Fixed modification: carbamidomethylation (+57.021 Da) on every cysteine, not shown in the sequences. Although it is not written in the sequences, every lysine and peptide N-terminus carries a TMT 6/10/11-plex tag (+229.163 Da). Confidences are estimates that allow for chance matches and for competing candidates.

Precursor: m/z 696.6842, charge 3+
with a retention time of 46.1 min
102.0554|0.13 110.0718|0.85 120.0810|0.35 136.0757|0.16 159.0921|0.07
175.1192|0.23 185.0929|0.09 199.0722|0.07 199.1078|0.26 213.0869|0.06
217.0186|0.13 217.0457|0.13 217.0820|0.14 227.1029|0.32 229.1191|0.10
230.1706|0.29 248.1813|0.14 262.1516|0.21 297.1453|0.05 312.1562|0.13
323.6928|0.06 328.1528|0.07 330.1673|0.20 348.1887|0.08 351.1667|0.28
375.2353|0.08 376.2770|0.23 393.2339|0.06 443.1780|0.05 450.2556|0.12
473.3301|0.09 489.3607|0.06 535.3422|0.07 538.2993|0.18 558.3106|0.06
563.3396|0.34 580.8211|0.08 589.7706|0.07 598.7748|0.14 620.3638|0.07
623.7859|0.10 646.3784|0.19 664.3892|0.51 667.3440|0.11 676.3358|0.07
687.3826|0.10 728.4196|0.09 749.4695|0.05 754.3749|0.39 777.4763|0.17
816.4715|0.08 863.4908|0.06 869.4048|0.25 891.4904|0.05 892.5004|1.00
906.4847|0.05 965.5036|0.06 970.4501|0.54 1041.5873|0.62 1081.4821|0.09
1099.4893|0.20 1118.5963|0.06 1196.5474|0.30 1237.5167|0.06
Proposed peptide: YGLTLDPETDSEYLSR, 0.99
Mods: only the fixed ones; Monoisotopic mass: 2087.0262 Da; Precursor mass error: +2.2 ppm; Backbone bonds with an ion: 15 of 15; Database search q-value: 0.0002; Protein match: Supervillin (Svil, A0A8I6GFU3); Position in protein: 201-216; Organism: Rattus norvegicus; Observed mass: 2087.031 Da; Stretches of unproven order: none
Annotated peaks:
102.0554|0.13[imm. E] 110.0718|0.85[?] 120.0810|0.35[?] 136.0757|0.16[imm. Y] 159.0921|0.07[?]
175.1192|0.23[y1] 185.0929|0.09[DP-28 internal] 199.0722|0.07[TD-18 internal] 199.1078|0.26[PE-28 internal] 213.0869|0.06[DP internal]
217.0186|0.13[?] 217.0457|0.13[?] 217.0820|0.14[TD internal] 227.1029|0.32[PE internal] 229.1191|0.10[LD internal]
230.1706|0.29[tag ion] 248.1813|0.14[?] 262.1516|0.21[y2] 297.1453|0.05[?] 312.1562|0.13[TLD-18 internal]
323.6928|0.06[?] 328.1528|0.07[PET internal] 330.1673|0.20[TLD internal] 348.1887|0.08[?] 351.1667|0.28[?]
375.2353|0.08[y3] 376.2770|0.23[?] 393.2339|0.06[b1] 443.1780|0.05[DPET internal] 450.2556|0.12[b2]
473.3301|0.09[?] 489.3607|0.06[?] 535.3422|0.07[a3] 538.2993|0.18[y4] 558.3106|0.06[?]
563.3396|0.34[b3] 580.8211|0.08[?] 589.7706|0.07[y10-18^2] 598.7748|0.14[y10^2] 620.3638|0.07[?]
623.7859|0.10[?] 646.3784|0.19[b4-18] 664.3892|0.51[b4] 667.3440|0.11[y5] 676.3358|0.07[?]
687.3826|0.10[?] 728.4196|0.09[?] 749.4695|0.05[?] 754.3749|0.39[y6] 777.4763|0.17[b5]
816.4715|0.08[?] 863.4908|0.06[?] 869.4048|0.25[y7] 891.4904|0.05[?] 892.5004|1.00[b6]
906.4847|0.05[?] 965.5036|0.06[?] 970.4501|0.54[y8] 1041.5873|0.62[?] 1081.4821|0.09[y9-18]
1099.4893|0.20[y9] 1118.5963|0.06[b8] 1196.5474|0.30[y10] 1237.5167|0.06[?]

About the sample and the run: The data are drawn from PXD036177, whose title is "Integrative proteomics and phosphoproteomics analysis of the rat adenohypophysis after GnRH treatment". Source organism: Rattus norvegicus. Sample conditions: material: adenohypophysis; multiplexed conditions: negative control and GnRH (gonadorelin) treated. The peptides result from digestion with trypsin. The spectra come from Q Exactive HF, and fragmentation was by HCD.